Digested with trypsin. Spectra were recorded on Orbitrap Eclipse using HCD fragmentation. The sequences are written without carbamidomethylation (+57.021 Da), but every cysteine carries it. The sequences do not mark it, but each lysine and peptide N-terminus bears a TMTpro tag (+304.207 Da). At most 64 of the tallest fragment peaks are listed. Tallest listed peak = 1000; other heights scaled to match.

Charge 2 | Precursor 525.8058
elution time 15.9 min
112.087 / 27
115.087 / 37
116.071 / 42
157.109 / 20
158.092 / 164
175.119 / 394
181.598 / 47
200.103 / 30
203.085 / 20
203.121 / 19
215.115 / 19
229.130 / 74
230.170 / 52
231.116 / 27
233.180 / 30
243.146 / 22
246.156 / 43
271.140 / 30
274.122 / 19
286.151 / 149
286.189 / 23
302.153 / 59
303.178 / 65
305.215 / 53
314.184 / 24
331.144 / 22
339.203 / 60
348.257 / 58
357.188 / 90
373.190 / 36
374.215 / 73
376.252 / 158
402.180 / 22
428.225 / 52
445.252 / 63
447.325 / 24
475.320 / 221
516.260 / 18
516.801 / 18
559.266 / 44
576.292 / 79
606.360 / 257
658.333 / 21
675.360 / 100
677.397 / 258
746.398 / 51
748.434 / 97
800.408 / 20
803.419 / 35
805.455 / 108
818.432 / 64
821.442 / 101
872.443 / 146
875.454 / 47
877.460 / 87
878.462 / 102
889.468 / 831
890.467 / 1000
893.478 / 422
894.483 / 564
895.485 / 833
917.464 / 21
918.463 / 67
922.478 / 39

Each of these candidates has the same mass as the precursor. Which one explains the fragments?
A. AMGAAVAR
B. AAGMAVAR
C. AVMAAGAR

Option C. Matching b and y ions: 5 for A, 5 for B and 13 for C.

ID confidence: near certain, 99%
Explained peaks: 112.087 = immonium R-NH3 | 157.109 = y1-H2O+ | 158.092 = y1-NH3+ | 175.119 = y1+ | 200.103 = int AAG | 229.130 = y2-NH3+ | 246.156 = y2+ | 271.140 = int AAGA | 274.122 = int MAA | 286.151 = y3-NH3+ | 302.153 = int VMA | 303.178 = y3+ | 305.215 = whole tag | 331.144 = int MAAG | 348.257 = a1+ | 357.188 = y4-NH3+ | 373.190 = int VMAA | 374.215 = y4+ | 376.252 = b1+ | 428.225 = y5-NH3+ | 445.252 = y5+ | 447.325 = a2+ | 475.320 = b2+ | 516.801 = parent-H2O++ | 559.266 = y6-NH3+ | 576.292 = y6+ | 606.360 = b3+ | 658.333 = y7-NH3+ | 675.360 = y7+ | 677.397 = b4+ | 748.434 = b5+ | 805.455 = b6+